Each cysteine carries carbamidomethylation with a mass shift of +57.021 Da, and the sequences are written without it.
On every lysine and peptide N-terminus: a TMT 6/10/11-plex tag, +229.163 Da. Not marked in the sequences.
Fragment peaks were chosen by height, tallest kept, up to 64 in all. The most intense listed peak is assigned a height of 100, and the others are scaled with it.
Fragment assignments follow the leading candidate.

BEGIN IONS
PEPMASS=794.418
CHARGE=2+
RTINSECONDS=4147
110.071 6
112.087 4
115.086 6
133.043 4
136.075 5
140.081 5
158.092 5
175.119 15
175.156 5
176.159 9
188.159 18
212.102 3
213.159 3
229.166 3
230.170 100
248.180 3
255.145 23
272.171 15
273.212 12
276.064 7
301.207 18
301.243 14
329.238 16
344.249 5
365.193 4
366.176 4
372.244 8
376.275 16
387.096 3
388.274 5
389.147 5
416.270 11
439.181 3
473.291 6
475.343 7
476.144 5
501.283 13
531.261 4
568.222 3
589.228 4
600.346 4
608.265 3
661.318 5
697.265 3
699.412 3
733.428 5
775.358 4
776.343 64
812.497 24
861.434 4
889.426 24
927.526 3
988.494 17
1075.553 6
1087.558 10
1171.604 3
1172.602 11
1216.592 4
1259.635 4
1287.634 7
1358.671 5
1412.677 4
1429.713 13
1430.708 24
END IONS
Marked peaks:
112.09	immonium R-17
133.04	immonium C(cam)
158.09	y1-17
175.12	y1
213.16	int IV
230.17	intact tag
255.15	y2-17
272.17	y2
273.21	a1
276.06	int CN[+0.9840]
301.21	b1
344.25	a2
372.24	b2
389.15	int CN[+0.9840]I
473.29	a3
476.14	int AECN[+0.9840]
501.28	b3
600.35	y5
661.32	b4
699.41	y6
776.34	b5
812.50	y7
861.43	a6
889.43	b6
927.53	y8
988.49	b7
1087.56	b8
1216.59	y10
1287.63	y11
Hits: {"AAECN[+0.9840]IVVTQPR": 0.99}
Modifications: deamidation on N5
Formula: C64[13C]4H115N18[15N]O22S
Monoisotopic mass: 1586.8289 Da
Intensity explained: 63%
Cleavages seen: 10 of 11
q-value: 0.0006
Source protein: ATP-dependent RNA helicase A (DHX9, Q08211)
Protein positions: 435-446
Taxon: Homo sapiens
Precursor neutral mass: 1586.821 Da

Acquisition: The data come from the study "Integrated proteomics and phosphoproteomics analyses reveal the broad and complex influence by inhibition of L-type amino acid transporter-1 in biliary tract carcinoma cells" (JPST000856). The sample material stems from Homo sapiens. Experimental condition: strain: KKU-100; material: biliary tract cancer cells; extract: whole proteome. Enzymatic digestion was performed using trypsin. The mass spectrometer used for acquisition was Q Exactive.